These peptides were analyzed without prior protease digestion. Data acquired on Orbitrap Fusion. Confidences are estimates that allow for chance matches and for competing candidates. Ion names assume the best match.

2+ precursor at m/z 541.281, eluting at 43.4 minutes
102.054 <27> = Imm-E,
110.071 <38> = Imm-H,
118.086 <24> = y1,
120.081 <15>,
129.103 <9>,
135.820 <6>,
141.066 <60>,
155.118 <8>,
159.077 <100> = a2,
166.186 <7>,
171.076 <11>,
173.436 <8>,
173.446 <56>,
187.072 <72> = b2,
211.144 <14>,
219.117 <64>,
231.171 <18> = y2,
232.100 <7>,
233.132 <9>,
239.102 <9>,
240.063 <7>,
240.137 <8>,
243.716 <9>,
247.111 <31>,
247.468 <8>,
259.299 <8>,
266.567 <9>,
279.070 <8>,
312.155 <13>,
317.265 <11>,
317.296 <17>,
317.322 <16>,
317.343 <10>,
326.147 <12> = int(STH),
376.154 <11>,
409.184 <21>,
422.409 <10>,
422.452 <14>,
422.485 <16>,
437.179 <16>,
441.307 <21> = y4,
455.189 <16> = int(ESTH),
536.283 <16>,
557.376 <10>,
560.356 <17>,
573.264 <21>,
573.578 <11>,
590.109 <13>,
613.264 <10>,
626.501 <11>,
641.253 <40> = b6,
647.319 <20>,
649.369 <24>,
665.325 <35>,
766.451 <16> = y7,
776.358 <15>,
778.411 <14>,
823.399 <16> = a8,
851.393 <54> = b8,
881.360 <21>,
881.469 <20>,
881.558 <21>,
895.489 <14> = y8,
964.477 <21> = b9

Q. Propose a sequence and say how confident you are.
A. GEESTHPLLV (prob. 99%)